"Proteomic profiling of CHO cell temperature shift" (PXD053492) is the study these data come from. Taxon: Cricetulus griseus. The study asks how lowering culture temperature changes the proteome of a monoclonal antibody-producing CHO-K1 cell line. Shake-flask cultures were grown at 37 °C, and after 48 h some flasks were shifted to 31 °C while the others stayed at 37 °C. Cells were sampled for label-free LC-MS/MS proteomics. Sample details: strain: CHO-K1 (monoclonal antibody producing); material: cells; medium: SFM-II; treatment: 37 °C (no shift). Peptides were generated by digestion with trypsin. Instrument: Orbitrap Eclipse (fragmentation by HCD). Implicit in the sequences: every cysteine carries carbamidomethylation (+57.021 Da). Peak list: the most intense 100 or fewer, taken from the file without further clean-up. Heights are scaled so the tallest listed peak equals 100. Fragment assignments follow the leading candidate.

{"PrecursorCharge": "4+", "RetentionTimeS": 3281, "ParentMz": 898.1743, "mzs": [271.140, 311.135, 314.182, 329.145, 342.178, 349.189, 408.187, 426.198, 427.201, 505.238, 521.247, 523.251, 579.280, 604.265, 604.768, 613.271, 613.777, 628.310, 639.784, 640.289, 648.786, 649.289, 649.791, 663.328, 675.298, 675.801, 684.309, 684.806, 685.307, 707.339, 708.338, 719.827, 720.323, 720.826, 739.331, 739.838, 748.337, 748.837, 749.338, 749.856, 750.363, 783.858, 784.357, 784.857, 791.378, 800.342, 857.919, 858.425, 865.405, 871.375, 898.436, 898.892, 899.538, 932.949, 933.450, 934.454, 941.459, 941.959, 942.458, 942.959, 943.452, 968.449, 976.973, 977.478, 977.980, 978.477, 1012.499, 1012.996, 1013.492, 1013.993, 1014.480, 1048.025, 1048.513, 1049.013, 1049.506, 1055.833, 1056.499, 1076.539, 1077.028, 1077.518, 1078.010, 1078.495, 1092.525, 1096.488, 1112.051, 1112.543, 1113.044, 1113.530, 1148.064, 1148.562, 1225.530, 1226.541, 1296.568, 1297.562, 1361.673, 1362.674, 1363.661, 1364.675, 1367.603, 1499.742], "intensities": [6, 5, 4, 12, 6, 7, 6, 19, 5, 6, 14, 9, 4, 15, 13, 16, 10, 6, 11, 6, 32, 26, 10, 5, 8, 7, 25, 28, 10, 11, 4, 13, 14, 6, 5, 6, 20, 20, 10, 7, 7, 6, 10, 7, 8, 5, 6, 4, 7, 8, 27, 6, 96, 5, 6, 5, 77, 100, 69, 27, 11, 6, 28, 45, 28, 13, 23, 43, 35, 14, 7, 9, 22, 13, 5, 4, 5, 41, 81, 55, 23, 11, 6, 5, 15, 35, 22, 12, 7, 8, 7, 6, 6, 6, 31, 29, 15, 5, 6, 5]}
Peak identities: 941.96 [y19++ iso1]; 941.46 [y19++]; 942.46 [y19++ iso2]; 977.48 [y20++ iso1]; 1013.00 [y21++ iso1]; 1076.54 [y23++]; 1013.49 [y21++ iso2]; 1112.54 [y24++ iso1]; 1361.67 [y14]; 1362.67 [y14 iso1]; 977.98 [y20++ iso2]; 976.97 [y20++]; 942.96 [y19++ iso3]; 1012.50 [y21++]; 1113.04 [y24++ iso2]; 426.20 [b5]; 1112.05 [y24++]; 521.25 [int(PASQH)]; 1013.99 [y21++ iso3]; 978.48 [y20++ iso3]; 329.15 [b4]; 1078.50 [b13-H2O]; 707.34 [b8]; 1048.03 [y22++]; 523.25 [b6]; 1225.53 [b14]; 750.36 [y15++ iso1]; 349.19 [y3]; 749.86 [y15++]; 865.41 [b10]; 933.45 [y19-NH3++ iso1]; 271.14 [int(AAAG)]; 1296.57 [b15]; 505.24 [b6-H2O]; 1367.60 [b16]; 1092.53 [y11]; 1297.56 [b15 iso1]; 1226.54 [b14 iso1]; 408.19 [b5-H2O]; 968.45 [y20-NH3++]; 427.20 [b5 iso1]; 311.14 [b4-H2O]; 1096.49 [b13]; 932.95 [y19-NH3++]; 708.34 [b8 iso1]; 579.28 [y5]
Interpretation: SSGPPPPSGTSGSEAAAGAAAPASQHPATGTGAVQTEAMK [firm, 99%]
Chemical formula: C148H237N45O57S | Precursor mass error: -1.9 ppm | Share of listed intensity explained: 53% | Bonds covered: 19 of 39 | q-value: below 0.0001 | Measured neutral mass: 3588.668 Da | Order not shown by the fragments: S1-P4, P7-S8, G9-T10, S11-S13, P22-Q25, P27-T29, G30-Q35, T36-E37, A38-K40